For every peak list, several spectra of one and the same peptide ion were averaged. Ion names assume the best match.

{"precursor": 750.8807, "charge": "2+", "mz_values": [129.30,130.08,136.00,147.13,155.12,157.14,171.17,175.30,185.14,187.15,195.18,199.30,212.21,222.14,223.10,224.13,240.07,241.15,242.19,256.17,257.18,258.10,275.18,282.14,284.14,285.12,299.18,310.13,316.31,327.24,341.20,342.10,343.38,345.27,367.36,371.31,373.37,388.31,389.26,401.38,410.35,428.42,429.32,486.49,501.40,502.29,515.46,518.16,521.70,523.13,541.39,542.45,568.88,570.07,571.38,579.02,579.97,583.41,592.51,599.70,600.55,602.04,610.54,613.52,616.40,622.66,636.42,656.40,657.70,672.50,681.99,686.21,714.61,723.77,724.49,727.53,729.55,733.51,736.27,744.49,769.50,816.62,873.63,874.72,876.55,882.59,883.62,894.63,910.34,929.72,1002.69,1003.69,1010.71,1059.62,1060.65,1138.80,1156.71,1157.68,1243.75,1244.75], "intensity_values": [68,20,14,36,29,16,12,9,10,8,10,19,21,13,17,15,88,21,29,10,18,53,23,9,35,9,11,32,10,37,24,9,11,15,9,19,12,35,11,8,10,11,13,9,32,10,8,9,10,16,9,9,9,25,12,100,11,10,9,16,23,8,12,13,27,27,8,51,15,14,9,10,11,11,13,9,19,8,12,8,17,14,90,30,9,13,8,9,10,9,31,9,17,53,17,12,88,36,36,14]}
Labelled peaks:
147.13	y1 +K
275.18	y2 +Q
388.31	y3 +L
501.40	y4 +I
616.40	y5 +D
729.55	y6 +I
816.62	y7 +S
873.63	y8 +G
1002.69	y9 +E
1059.62	y10 +G
1156.71	y11 +P
579.02	y11^2
1243.75	y12 +S
258.10	b2 +EQ
345.27	b3 +S
257.18	y2-H2O
371.31	y3-NH3
240.07	b2-H2O
327.24	b3-H2O
744.49	a8
389.26	y3 13C
502.29	y4 13C
874.72	y8 13C
1003.69	y9 13C
1060.65	y10 13C
1157.68	y11 13C
1244.75	y12 13C
Candidate sequences:
1) EQSPGEGSIDILQK, probability 0.99
Modified residues: none
Elemental formula: C63H105N17O25
Intensity explained: 47%
Cleavages seen: 12 of 13
From protein: Polycomb group protein FIE2 (FIE2, Q8VZY6)
Organism: Zea mays

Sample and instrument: The sample under study is from Zea mays. The fragmentation method was HCD. Fragments were measured at unit resolution, so match them within 0.5 m/z.